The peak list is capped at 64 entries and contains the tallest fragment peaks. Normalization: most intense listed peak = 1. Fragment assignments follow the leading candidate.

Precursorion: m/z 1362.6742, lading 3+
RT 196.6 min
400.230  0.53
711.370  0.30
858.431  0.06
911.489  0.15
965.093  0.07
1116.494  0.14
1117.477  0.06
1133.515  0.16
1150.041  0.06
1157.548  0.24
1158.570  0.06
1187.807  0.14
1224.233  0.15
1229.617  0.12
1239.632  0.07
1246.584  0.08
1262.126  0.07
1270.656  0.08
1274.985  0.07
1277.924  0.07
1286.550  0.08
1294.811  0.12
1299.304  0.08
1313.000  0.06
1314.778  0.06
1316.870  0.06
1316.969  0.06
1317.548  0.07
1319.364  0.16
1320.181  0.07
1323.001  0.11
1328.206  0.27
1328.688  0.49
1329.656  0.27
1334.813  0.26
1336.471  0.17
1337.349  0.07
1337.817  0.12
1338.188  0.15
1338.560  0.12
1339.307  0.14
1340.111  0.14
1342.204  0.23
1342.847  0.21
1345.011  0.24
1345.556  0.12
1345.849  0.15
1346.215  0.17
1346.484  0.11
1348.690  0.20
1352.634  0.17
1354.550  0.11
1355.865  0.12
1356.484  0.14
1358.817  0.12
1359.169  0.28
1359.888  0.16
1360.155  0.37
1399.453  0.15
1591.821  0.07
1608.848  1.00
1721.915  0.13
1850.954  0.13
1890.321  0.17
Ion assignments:
400.230	y3
711.370	y6
858.431	y7
1157.548	y10
1270.656	y11
1591.821	y14-17
1608.848	y14
1721.915	y15
1850.954	y16
Proposed peptides:
#1 ATEDPWKTNYRMYSYVTEELPQLINANFPVDPQR - 60%
Precursor neutral mass: 4085.001 Da

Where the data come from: Biological source: Homo sapiens. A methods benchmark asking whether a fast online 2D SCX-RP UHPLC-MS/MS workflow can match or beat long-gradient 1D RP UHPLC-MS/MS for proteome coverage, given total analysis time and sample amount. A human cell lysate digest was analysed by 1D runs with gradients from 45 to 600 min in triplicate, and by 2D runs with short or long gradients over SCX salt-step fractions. For these spectra the fragmentation method was HCD.